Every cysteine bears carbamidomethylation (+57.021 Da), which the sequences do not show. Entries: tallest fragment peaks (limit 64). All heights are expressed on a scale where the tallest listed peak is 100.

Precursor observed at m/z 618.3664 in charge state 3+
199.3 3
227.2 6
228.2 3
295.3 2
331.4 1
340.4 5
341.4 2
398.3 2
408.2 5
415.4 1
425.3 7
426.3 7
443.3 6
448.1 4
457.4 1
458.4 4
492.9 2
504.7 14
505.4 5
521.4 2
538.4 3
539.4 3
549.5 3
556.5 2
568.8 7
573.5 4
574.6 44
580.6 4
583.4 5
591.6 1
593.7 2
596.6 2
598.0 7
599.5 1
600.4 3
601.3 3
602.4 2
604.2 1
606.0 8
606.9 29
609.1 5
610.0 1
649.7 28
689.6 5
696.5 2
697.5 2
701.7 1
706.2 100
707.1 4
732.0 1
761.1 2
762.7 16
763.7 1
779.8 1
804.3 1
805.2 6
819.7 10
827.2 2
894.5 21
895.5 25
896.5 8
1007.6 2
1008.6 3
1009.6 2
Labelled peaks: 706.2 is y13++; 574.6 is y16-H2O+++; 649.7 is y12++; 895.5 is y8-H2O+; 762.7 is y14++; 819.7 is y15++; 606.0 is y11++; 425.3 is b5-H2O+; 443.3 is b5+; 458.4 is y4+; 573.5 is y5+; 539.4 is b6-NH3+; 549.5 is y10++; 538.4 is b6-H2O+; 492.9 is y9++
Candidates:
* GGTNIISLLAIVKDPVSR	very strong
Elemental formula: C82H145N23O25 | Monoisotopic mass: 1852.0782 Da | Mass error: -0.4 ppm | Intensity explained: 56% | Bonds covered: 9 of 17 | Taxon: Magallana gigas | Observed mass: 1852.077 Da

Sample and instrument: The specimen is from Magallana gigas. Recorded for this sample: material: gill mitochondria; extract: phosphoprotein-enriched mitochondrial proteins. Digestion was done with trypsin. Fragment m/z values are accurate only to about 0.5.